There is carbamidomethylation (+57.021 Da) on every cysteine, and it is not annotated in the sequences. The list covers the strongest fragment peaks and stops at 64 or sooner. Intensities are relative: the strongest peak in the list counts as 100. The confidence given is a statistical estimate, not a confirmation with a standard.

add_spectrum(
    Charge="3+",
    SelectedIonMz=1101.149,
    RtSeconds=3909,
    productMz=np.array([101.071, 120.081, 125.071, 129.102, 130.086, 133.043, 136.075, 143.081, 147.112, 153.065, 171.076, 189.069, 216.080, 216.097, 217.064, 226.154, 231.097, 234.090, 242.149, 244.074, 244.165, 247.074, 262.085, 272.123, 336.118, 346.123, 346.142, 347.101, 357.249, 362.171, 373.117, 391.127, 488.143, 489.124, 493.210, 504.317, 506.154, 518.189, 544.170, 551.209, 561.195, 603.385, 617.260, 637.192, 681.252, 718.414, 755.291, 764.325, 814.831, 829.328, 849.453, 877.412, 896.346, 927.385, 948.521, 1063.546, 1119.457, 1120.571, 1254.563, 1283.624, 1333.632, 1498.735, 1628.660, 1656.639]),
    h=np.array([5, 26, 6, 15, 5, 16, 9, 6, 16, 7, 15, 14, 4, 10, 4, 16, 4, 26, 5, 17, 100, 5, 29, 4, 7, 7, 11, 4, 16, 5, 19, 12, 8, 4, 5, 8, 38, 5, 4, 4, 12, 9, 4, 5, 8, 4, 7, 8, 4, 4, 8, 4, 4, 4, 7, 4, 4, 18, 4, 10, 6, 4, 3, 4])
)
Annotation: y1 +K (147.11) | y2 +P (244.17) | y3 +I (357.25) | y4 +F (504.32) | y5 +V (603.39) | y6 +D (718.41) | y7 +M (849.45) | y8 +V (948.52) | y9 +D (1063.55) | y10 +G (1120.57) | y11 +Y (1283.62) | b2 +CT (262.09) | b3 +E (391.13) | b4 +D (506.15) | b5 +M (637.19) | b12^2 (755.29) | b13 +F (1656.64) | y1-H2O (129.10) | y1-NH3 (130.09) | y2-H2O (226.15) | b2-H2O (244.07) | b3-H2O (373.12) | b4-H2O (488.14) | a1 (133.04) | a2 (234.09) | a13 (1628.66) | int(SQ) (216.10) | int(TE) (231.10) | int(DM) (247.07) | int(GDV) (272.12) | int(YGD) (336.12) | int(TED) (346.12) | int(DVM) (346.14) | int(DVF) (362.17) | int(MDVF) (493.21) | imm. Q (101.07) | imm. F (120.08) | imm. Y (136.08)
Interpretation: CTEDMTEDELREFFSQYGDVMDVFIPK
Match confidence: 0.99
Formula: C144H213N33O50S3
Monoisotopic mass: 3300.4301 Da
From protein: TAR DNA-binding protein 43 (TARDBP, Q13148)
Protein positions: 198-224
Protein's organism: Homo sapiens
Measured neutral mass: 3300.425 Da

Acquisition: The specimen is from Homo sapiens. Digested with trypsin. Peptides were fragmented with HCD.